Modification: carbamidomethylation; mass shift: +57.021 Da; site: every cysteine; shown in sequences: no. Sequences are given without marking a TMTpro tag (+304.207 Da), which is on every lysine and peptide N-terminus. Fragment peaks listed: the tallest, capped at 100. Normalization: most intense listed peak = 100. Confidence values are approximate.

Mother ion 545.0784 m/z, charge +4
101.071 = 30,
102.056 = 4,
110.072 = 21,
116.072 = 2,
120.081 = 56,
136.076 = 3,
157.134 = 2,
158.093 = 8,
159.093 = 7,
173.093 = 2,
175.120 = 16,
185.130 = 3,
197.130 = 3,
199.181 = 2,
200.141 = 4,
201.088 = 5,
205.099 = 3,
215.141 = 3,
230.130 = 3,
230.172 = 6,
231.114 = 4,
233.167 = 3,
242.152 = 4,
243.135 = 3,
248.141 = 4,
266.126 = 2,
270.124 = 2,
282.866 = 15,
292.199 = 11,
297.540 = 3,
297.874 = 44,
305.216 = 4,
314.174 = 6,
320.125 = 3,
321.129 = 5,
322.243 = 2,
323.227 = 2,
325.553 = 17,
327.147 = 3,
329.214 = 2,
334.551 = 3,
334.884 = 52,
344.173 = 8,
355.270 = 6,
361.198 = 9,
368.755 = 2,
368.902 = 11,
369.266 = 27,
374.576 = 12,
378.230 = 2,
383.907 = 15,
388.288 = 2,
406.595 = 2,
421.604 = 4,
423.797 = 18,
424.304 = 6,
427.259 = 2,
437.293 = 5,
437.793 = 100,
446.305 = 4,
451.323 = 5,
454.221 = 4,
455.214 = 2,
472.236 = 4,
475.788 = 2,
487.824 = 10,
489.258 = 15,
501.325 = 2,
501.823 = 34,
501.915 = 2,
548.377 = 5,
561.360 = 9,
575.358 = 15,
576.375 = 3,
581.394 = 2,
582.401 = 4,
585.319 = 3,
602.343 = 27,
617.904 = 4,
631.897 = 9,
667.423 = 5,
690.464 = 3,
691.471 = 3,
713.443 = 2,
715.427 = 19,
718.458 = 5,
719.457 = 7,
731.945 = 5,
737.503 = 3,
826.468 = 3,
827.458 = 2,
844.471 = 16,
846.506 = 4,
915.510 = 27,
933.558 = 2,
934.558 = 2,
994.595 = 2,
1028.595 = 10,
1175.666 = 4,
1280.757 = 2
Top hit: KHQFLAEILQWR, probability 99%
PTMs: only the fixed ones; Monoisotopic mass: 2176.2766 Da; Share of listed intensity explained: 67%; From protein: Disco-interacting protein 2 homolog B (Dip2b, Q3UH60); Location: 985-996; Taxon: Mus musculus; Residues the ladder does not order: none
Labelled peaks: 101.071 -> immonium Q, 102.056 -> immonium E, 110.072 -> immonium H, 120.081 -> immonium F, 157.134 -> internal-LA-CO, 158.093 -> y1-NH3, 159.093 -> immonium W, 173.093 -> internal-AE-CO, 175.120 -> y1, 185.130 -> internal-LA, 201.088 -> internal-AE, 215.141 -> internal-EI-CO, 242.152 -> internal-LQ, 243.135 -> internal-EI, 266.126 -> internal-HQ, 292.199 -> b2+++, 305.216 -> tag ion, 314.174 -> internal-LAE, 334.884 -> b3+++, 344.173 -> y2-NH3, 361.198 -> y2, 369.266 -> b1++, 383.907 -> b4+++, 421.604 -> b5+++, 427.259 -> internal-LAEI, 437.793 -> b2++, 472.236 -> y3-NH3, 489.258 -> y3, 501.823 -> b3++, 575.358 -> b4++, 585.319 -> y4-NH3, 602.343 -> y4, 631.897 -> b5++, 667.423 -> b6++, 715.427 -> y5, 731.945 -> b7++, 826.468 -> y6-H2O, 844.471 -> y6, 915.510 -> y7, 1028.595 -> y8, 1175.666 -> y9

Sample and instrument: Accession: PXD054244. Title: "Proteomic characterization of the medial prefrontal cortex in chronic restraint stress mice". Sample: Mus musculus. The sample: material: medial prefrontal cortex. Cleavage enzyme: trypsin. Instrument for these spectra: Orbitrap Fusion Lumos.